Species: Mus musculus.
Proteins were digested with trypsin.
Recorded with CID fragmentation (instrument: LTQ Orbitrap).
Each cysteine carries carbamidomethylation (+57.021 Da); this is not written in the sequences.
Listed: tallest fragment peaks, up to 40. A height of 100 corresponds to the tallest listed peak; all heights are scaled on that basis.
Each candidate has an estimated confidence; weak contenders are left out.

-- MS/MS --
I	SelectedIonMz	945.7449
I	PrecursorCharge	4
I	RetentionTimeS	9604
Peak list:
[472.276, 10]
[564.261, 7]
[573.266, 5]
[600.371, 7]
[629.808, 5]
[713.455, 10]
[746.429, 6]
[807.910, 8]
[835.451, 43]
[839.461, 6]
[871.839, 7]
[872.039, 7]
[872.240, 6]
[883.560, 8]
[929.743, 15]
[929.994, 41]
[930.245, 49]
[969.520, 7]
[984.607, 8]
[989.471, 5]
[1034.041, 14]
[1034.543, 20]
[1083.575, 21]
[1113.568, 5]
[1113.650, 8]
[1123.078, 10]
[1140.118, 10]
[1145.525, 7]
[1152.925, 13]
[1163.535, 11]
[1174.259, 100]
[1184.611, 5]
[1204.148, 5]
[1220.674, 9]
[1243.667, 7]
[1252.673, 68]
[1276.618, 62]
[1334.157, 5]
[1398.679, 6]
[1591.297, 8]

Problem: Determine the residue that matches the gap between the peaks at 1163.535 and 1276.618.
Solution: Peak-to-peak difference 113.083; matches leucine or isoleucine (L/I), residue mass 113.084.

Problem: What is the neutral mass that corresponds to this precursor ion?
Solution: 3778.950 Da, where the mass equals 4 times (m/z − 1.00728).

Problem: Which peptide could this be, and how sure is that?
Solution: GSIM(ox)LDREASSLPQLVEM(ox)IADHQIETGLLKPDLK (99%)

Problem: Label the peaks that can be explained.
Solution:
472.276 → y4
573.266 → b11-H2O^2+
600.371 → y5
629.808 → b12-H2O^2+
713.455 → y6
746.429 → y13^2+
807.910 → b15^2+
835.451 → y22^3+
839.461 → y15^2+
883.560 → y8
929.743 → precursor-CH4SO^4+
929.994 → precursor-CH4SO^4+ iso1
930.245 → precursor-CH4SO^4+ iso2
969.520 → y17^2+
984.607 → y9
989.471 → b9
1034.041 → y18^2+
1034.543 → y18^2+ iso1
1083.575 → y19^2+
1113.650 → y10
1140.118 → y20^2+
1145.525 → b11-H2O
1163.535 → b11
1174.259 → b32^3+
1204.148 → y21^2+
1220.674 → y22-CH4SO^2+
1243.667 → y22-H2O^2+
1252.673 → y22^2+
1276.618 → b12
1334.157 → b24^2+
1398.679 → b25^2+

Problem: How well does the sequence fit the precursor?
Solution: The expected m/z is 945.7444, making the error +0.5 ppm.

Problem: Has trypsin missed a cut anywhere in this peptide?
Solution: No cut occurred after R7, so the count is 1.

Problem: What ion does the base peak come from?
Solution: The ion at m/z 1174.259 is b32^3+, corresponding to the first 32 residues (GSIMLDREASSLPQLVEMIADHQIETGLLKPD), charge 3+.

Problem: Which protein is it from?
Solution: Electrogenic sodium bicarbonate cotransporter 1 (Slc4a4, O88343), residues 168 to 201.